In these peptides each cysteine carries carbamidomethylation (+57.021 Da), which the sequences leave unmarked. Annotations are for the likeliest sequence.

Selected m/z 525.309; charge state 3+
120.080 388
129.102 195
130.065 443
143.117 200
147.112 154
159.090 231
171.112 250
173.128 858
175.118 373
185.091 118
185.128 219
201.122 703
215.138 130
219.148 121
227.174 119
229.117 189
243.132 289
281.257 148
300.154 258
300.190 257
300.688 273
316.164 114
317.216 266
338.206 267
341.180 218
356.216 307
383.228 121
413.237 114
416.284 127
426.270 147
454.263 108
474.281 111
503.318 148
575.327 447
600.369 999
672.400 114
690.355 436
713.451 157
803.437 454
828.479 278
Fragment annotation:
y1 147.112
y3 317.216
y4 416.284
y5 503.318
y6 600.369
y6^2 300.688
y7 713.451
y8 828.479
b2 201.122
b3 300.190
y1-H2O 129.102
a2 173.128
int(GI-CO) 143.117
int(GI) 171.112
int(PS) 185.091
int(DL) 229.117
int(PSVG) 341.180
int(PSVGI) 454.263
immonium F 120.080
Candidates:
1. SLVFSLVDLPSVGIK (99%)
Mods: none
Chemical formula: C74H124N16O21
Monoisotopic mass: 1572.9127 Da
Bonds covered: 9 of 14
Taxon: Nitrospira moscoviensis
Precursor neutral mass: 1572.905 Da
Order not fixed by the main ion series: S1-L2, F4-V7, G13-I14
Probable second peptide in the scan: MNGGINALLDTWIR (3+, m/z 525.27): y1 175.118, y3 474.281, y4 575.327, y5 690.355, y6 803.437

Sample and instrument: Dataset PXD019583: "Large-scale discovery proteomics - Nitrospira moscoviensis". Taxon: Nitrospira moscoviensis. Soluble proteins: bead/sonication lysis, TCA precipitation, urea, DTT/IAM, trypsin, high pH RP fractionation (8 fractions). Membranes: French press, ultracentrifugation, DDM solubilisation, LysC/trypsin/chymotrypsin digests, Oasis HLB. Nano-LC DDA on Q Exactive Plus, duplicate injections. Sample details: run type: fraction series; strain: M-1; genome: NZ_CP011801.1; material: cells; medium: NOB mineral salts medium with nitrite; setting: membrane bioreactor, steady state; extract: soluble protein fraction, high pH reversed-phase fractionated; fraction: high pH fraction 8. Proteins were subjected to digestion with trypsin.